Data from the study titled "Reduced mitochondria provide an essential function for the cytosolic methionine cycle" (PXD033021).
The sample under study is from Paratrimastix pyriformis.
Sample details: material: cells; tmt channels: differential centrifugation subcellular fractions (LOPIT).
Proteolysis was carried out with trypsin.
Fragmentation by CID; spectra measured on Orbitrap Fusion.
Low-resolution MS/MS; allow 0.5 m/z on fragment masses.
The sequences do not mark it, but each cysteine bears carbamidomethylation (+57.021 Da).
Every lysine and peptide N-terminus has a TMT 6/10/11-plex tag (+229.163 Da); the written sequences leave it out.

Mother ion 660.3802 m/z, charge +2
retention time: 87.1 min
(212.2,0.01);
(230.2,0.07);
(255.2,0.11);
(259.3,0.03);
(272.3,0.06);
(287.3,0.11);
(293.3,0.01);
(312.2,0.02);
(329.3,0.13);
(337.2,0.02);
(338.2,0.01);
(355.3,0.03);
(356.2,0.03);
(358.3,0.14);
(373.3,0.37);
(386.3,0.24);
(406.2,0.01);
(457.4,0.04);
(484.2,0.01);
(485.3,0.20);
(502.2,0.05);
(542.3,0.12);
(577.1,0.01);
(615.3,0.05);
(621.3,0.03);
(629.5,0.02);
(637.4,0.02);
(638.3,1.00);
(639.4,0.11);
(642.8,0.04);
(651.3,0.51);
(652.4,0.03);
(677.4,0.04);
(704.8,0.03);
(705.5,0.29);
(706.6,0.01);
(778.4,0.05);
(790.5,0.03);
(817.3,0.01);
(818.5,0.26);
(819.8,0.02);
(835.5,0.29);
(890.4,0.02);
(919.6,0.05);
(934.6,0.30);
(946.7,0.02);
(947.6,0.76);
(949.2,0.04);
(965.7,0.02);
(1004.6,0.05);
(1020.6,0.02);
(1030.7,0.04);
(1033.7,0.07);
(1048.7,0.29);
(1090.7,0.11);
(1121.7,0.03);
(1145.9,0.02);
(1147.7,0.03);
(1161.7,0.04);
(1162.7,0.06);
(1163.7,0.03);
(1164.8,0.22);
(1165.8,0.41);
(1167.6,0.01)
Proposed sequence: GVVGYIETPR 0.99
PTMs: only the fixed ones | Molecular formula: C57[13C]4H99N14[15N]O17 | Calculated monoisotopic mass: 1318.7448 Da | Precursor error: +0.8 ppm | Share of listed intensity explained: 62% | From protein: 60S ribosomal protein L3 (PAPYR_9099, A0ABQ8UBZ4) | Taxon: Paratrimastix pyriformis | Measured neutral mass: 1318.746 Da | Specificity: one end was not made by the enzyme | Residues the ladder does not order: P9-R10
Peak assignments: 272.3 (y2) | 373.3 (y3) | 502.2 (y4) | 615.3 (y5) | 778.4 (y6) | 835.5 (y7) | 934.6 (y8) | 1033.7 (y9) | 287.3 (b1) | 386.3 (b2) | 542.3 (b4) | 705.5 (b5) | 947.6 (b7) | 1048.7 (b8) | 255.2 (y2-NH3) | 355.3 (y3-H2O) | 1030.7 (b8-H2O) | 259.3 (a1) | 358.3 (a2) | 457.4 (a3) | 790.5 (a6) | 919.6 (a7) | 1020.6 (a8) | 485.3 (b3 or y4-NH3) | 818.5 (b6 or y7-NH3) | 651.3 (precursor-H2O(2+)) | 706.6 (b5 isotope)